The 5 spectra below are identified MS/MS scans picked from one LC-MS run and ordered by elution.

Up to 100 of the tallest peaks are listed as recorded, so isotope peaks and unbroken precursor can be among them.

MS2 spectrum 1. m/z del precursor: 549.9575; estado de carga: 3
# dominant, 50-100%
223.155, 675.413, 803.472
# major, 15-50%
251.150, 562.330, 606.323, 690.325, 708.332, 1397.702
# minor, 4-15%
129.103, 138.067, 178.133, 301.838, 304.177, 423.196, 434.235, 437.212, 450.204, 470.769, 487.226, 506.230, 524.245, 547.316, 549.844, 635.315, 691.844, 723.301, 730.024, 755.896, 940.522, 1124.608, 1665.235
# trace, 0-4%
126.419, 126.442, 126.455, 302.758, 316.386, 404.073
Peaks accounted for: 223.155 is a2, 803.472 is y7, 675.413 is y6, 251.150 is b2, 562.330 is y5, 1397.702 is y13, 690.325 is b7-H2O, 708.332 is b7, 606.323 is y11(2+), 129.103 is y1-H2O, 304.177 is b3-H2O, 437.212 is b4, 524.245 is b5, 506.230 is b5-H2O, 755.896 is y14(2+), 487.226 is b9(2+), 1124.608 is y10, 470.769 is y8(2+), 423.196 is b8(2+), 940.522 is y8, 450.204 is internal PSHQ
Putative IDs:
1. HIADSPSHQLSATRK (0.99)
Chemical formula: C69H114N24O23 | Bonds covered: 8 of 14 | Protein match: Small ribosomal subunit protein uS4m (SMACR_00920, A0A8S8ZWW5)

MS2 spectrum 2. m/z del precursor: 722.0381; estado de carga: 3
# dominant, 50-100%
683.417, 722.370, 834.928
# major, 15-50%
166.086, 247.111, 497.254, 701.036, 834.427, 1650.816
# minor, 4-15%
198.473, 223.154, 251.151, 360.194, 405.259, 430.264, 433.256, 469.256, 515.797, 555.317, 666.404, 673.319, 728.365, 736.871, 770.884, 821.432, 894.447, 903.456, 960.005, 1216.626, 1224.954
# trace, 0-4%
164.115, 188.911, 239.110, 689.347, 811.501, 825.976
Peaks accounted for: 683.417 is y6, 834.427 is y14(2+), 1650.816 is y14-NH3, 247.111 is b2, 497.254 is b4, 894.447 is y15-NH3(2+), 469.256 is a4, 251.151 is internal LH, 433.256 is b4-CH4SO, 360.194 is b3, 223.154 is internal LH-CO, 821.432 is b7, 430.264 is y4
Putative IDs:
1. VM[+15.9949]LHPVQQDEC[+57.0215]KPRPSVK (0.90)
Chemical formula: C92H154N28O28S2 | Bonds covered: 6 of 17 | Protein match: Poly(A)+ RNA export protein (SMACR_05598, A0A8S8ZHL0)

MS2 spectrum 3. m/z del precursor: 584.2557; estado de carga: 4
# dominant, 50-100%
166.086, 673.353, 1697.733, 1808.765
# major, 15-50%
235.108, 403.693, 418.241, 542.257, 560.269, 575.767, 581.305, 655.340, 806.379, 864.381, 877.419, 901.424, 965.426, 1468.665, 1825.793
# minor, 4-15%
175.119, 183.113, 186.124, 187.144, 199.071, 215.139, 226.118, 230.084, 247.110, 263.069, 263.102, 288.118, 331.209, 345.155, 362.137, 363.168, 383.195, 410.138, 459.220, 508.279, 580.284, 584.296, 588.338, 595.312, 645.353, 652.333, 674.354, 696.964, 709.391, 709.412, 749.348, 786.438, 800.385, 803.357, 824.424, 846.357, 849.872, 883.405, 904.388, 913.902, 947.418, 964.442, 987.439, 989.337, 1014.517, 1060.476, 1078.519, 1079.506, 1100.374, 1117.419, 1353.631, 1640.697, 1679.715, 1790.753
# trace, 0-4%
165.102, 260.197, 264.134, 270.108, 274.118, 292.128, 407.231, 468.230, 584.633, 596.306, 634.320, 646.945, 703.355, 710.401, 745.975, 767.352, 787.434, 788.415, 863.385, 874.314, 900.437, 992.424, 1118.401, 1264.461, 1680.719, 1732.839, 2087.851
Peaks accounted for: 1697.733 is y15, 1808.765 is y16-NH3, 581.305 is y5, 418.241 is y4, 1468.665 is y12, 1825.793 is y16, 824.424 is y7, 1679.715 is y15-H2O, 247.110 is b2, 183.113 is b2-CH4SO, 1353.631 is y11, 410.138 is internal M[+15.9949]DF, 175.119 is y1, 362.137 is b3, 1640.697 is y14, 904.388 is y16-H2O(2+), 331.209 is y3, 709.391 is y6, 2087.851 is y18, 1680.719 is y15-H2O 13C, 710.401 is y6 13C, 468.230 is y8-H2O(2+)
Putative IDs:
1. VM[+15.9949]DFQGGDDRDEEDKYSGVR (0.99)
Chemical formula: C95H144N28O39S | Bonds covered: 13 of 19 | Protein match: LsmAD domain-containing protein (SMACR_04147, A0A8S8ZR90)
Another precursor seems to contribute: QYAPEGGFSGR, charge 2, m/z 584.77; its peaks: 292.128 is b2, 363.168 is b3, 580.284 is y6, 806.379 is y8, 877.419 is y9

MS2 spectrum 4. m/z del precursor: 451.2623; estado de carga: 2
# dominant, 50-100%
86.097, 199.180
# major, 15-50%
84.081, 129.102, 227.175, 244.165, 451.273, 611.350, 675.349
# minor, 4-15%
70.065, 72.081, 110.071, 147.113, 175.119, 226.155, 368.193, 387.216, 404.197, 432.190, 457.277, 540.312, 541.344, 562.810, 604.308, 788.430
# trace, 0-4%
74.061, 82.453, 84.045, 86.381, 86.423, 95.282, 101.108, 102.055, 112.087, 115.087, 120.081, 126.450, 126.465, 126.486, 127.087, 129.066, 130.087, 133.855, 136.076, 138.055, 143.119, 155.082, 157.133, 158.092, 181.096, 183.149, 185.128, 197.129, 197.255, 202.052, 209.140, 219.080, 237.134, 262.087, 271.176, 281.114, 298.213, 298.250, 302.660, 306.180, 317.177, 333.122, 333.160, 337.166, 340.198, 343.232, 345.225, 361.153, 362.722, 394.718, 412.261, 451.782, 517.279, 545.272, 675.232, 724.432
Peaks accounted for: 86.097 is immonium L/I, 199.180 is a2, 675.349 is y7, 244.165 is y2, 611.350 is y7-CH4SO, 227.175 is b2, 129.102 is y1-H2O, 84.081 is immonium K-NH3, 70.065 is immonium P, 457.277 is y5, 604.308 is y6, 226.155 is y2-H2O, 788.430 is y8, 72.081 is immonium V, 147.113 is y1, 540.312 is y6-CH4SO, 333.122 is internal AM[+15.9949]GG, 394.718 is y8(2+), 219.080 is internal AM[+15.9949], 298.213 is b3, 361.153 is internal M[+15.9949]GGV, 157.133 is internal LA-CO, 724.432 is y8-CH4SO, 302.660 is y6(2+), 130.087 is y1-NH3, 262.087 is internal M[+15.9949]GG, 185.128 is internal LA, 362.722 is y8-CH4SO(2+), 101.108 is immonium K, 197.129 is internal VP, 343.232 is y3
Putative IDs:
1. LLAM[+15.9949]GGVPK (0.99)
Chemical formula: C40H72N10O11S | Bonds covered: 7 of 8 | Protein match: Nucleotide exchange factor Fes1 domain-containing protein (SMACR_04417, A0A8S8ZNA8)

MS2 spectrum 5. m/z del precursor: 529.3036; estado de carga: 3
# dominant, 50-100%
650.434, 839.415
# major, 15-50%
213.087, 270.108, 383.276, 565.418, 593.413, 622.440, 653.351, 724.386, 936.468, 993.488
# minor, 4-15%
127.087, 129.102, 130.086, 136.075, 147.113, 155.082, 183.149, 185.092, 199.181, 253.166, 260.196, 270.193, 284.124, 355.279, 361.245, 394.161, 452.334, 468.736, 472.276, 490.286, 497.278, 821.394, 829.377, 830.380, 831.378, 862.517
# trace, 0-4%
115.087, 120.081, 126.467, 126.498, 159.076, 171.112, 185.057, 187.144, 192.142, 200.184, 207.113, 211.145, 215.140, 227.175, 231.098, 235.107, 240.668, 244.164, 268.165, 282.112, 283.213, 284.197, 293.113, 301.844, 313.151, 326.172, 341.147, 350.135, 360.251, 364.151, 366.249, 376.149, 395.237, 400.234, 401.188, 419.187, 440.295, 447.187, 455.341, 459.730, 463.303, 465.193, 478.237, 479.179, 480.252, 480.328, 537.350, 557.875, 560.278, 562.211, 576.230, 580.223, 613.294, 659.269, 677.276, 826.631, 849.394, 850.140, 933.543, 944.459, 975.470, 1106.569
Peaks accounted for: 650.434 is b6, 839.415 is y7, 593.413 is b5, 565.418 is a5, 383.276 is b3, 724.386 is y6, 653.351 is y5, 622.440 is a6, 993.488 is y9, 213.087 is internal PD, 270.108 is internal GPD, 936.468 is y8, 468.736 is y8(2+), 361.245 is y3, 490.286 is y4, 127.087 is b2-NH3(2+), 270.193 is b2, 862.517 is b8, 147.113 is y1, 253.166 is b2-NH3, 129.102 is y1-H2O, 452.334 is a4, 155.082 is internal GP, 136.075 is immonium Y, 130.086 is y1-NH3, 821.394 is y7-H2O, 472.276 is y4-H2O, 260.196 is y2, 183.149 is internal LP-CO, 284.124 is internal PDA, 394.161 is internal YET, 185.092 is internal PD-CO, 355.279 is a3, 293.113 is internal YE, 447.187 is internal PDAY, 366.249 is b3-NH3, 480.328 is b4, 235.107 is internal AY, 376.149 is internal YET-H2O, 933.543 is b9, 1106.569 is y10, 463.303 is b4-NH3, 211.145 is internal LP, 268.165 is internal PLG, 677.276 is internal PDAYET, 240.668 is b4(2+), 459.730 is y8-H2O(2+), 364.151 is internal AYE, 341.147 is internal GPDA, 975.470 is y9-H2O, 192.142 is b3(2+), 207.113 is internal AY-CO, 576.230 is internal PDAYE, 350.135 is internal DAY, 479.179 is internal DAYE, 171.112 is internal LG, 187.144 is internal TL-CO, 231.098 is internal ET, 215.140 is internal TL
Putative IDs:
1. LRLPLGPDAYETLK (0.99)
Chemical formula: C73H120N18O21 | Bonds covered: 12 of 13 | Protein match: NAD(P)-binding protein (SMACR_08709, A0A8S8ZPM6)

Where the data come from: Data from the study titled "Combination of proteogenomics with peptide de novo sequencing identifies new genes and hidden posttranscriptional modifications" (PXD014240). Organism of origin: Sordaria macrospora. Conditions of this sample: strain: R19027 (wild type); genotype: wild type; genome: PRJNA391581; material: mycelium; time: 7 days; medium: BMM liquid medium; method: trypsin digestion, pH 8. Proteins were proteolysed with trypsin.